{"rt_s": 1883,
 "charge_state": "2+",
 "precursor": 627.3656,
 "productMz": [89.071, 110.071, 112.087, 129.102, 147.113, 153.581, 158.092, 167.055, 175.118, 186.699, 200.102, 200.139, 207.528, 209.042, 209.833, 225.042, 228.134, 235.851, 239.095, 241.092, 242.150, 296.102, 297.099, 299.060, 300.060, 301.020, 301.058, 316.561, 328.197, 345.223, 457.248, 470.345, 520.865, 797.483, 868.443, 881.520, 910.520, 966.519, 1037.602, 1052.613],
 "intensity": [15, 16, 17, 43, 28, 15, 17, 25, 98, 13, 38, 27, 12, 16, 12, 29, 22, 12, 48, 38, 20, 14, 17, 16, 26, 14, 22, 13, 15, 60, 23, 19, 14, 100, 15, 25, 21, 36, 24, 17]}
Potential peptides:
  AQTRPLIEGIR | 0.99
Modified residues: none | Formula: C54H96N18O16 | Theoretical neutral mass: 1252.7252 Da | Precursor error: -6.8 ppm | Cleavages seen: 4 of 10 | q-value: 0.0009 | Organism: Nitrospira moscoviensis | Observed mass: 1252.717 Da | Order not fixed by the main ion series: A1-Q2, T3-R4, P5-E8, G9-I10
Assigned peaks: y7 797.483; y1 175.118; y3 345.223; b2 200.102; y9-NH3 1037.602; b4 457.248; y1-NH3 158.092; Imm-R-NH3 112.087; y3-NH3 328.197

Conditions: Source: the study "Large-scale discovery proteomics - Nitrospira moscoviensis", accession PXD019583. Sampled organism(s): Nitrospira moscoviensis. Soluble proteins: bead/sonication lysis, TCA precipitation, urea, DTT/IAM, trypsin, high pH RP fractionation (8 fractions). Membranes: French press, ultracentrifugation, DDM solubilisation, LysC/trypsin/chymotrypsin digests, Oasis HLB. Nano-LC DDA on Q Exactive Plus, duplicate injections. The sample: run type: fraction series; strain: M-1; genome: NZ_CP011801.1; material: cells; medium: NOB mineral salts medium with nitrite; setting: membrane bioreactor, steady state; extract: soluble protein fraction, high pH reversed-phase fractionated; fraction: high pH fraction 4. Proteins were digested with trypsin.